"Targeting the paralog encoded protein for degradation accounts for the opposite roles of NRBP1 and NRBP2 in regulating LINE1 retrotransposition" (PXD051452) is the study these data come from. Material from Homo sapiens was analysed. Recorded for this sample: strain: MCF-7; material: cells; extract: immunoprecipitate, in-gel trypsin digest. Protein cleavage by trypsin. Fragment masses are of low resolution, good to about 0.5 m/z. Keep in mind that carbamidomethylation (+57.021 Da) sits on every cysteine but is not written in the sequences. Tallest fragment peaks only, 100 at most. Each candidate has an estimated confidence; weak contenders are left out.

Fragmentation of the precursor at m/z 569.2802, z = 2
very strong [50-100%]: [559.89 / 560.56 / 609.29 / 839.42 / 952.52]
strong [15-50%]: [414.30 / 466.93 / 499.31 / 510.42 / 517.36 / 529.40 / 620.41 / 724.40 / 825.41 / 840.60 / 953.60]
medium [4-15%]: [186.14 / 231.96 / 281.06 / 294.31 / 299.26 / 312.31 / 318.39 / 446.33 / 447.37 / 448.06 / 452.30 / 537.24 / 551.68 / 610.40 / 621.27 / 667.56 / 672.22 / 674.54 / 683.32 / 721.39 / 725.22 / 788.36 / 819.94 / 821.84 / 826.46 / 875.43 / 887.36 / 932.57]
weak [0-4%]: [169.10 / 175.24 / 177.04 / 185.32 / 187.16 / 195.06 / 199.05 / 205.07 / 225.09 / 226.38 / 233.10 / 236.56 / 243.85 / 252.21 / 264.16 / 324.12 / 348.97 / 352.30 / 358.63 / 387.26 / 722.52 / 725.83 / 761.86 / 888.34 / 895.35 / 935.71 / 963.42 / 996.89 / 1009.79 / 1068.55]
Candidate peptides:
  GKLDDYQE(me)R (prob. 0.90)
Calculated monoisotopic mass: 1136.5462 Da | Precursor error: -0.3 ppm | Explained intensity: 52% | Bond coverage: 7 of 8 | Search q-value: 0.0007 | Protein match: Caprin-1 (CAPRIN1, Q14444) | Location: 73-81 | Neutral mass: 1136.546 Da
Peak assignments: 175.24 -> y1 +R | 318.39 -> y2 +E(me) | 446.33 -> y3 +Q | 609.29 -> y4 +Y | 724.40 -> y5 +D | 839.42 -> y6 +D | 952.52 -> y7 +L | 186.14 -> b2 +GK | 299.26 -> b3 +L | 414.30 -> b4 +D | 529.40 -> b5 +D | 963.42 -> b8 +YQE(me) | 559.89 -> parent-H2O++ | 610.40 -> y4 isotope | 725.22 -> y5 isotope | 840.60 -> y6 isotope | 953.60 -> y7 isotope